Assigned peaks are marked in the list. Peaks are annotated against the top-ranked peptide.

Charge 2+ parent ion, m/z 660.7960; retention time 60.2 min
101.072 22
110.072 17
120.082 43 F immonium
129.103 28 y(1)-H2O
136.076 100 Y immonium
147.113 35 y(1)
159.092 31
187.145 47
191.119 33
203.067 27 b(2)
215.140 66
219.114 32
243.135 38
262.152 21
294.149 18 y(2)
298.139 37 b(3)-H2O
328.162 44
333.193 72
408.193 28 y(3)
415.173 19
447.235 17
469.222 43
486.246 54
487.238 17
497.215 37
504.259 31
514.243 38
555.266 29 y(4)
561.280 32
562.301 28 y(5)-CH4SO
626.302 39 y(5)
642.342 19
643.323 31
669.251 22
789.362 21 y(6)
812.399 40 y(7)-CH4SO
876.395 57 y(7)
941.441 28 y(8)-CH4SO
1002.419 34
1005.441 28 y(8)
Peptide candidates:
- N[Deamidated]SLESYAFNM[Oxidation]K: firm
Formula: C57H85N13O21S; Cleavages seen: 9 of 10; Organism: Homo sapiens

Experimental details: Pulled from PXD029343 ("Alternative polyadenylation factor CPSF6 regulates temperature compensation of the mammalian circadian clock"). The origin of the sample is Homo sapiens. Recorded for this sample: strain: U-2 OS; material: cells. The digesting enzyme was trypsin. Precursors were fragmented using HCD; instrument: Q Exactive HF.